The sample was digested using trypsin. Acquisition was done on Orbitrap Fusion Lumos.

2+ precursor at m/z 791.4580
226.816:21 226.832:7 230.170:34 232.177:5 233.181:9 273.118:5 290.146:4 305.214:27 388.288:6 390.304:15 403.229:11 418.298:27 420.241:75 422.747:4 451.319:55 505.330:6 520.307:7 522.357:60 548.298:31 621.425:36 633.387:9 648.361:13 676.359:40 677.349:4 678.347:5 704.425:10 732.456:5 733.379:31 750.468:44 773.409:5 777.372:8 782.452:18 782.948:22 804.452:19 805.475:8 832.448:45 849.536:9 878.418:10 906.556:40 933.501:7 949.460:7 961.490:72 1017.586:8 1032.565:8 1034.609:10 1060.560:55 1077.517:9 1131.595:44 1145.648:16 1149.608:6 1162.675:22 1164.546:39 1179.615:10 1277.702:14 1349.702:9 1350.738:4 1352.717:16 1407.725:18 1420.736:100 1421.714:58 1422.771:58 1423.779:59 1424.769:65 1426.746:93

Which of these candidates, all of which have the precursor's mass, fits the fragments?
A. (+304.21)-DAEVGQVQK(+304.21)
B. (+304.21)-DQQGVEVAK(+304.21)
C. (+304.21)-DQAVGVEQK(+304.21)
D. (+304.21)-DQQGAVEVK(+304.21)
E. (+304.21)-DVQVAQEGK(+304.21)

Selected: B, (+304.21)-DQQGVEVAK(+304.21).

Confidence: 0.99
Annotation:
cleaved tag: 305.214
b1+: 420.241
y1+: 451.319
y2-NH3+: 505.330
a2+: 520.307
y2+: 522.357
b2+: 548.298
y3+: 621.425
a3+: 648.361
b3+: 676.359
y4-H2O+: 732.456
b4+: 733.379
y4+: 750.468
parent-H2O++: 782.452
parent-NH3++: 782.948
a5+: 804.452
b5+: 832.448
y5+: 849.536
y6+: 906.556
a6+: 933.501
b6+: 961.490
y7-NH3+: 1017.586
a7+: 1032.565
y7+: 1034.609
b7+: 1060.560
b8+: 1131.595
y8-NH3+: 1145.648
y8+: 1162.675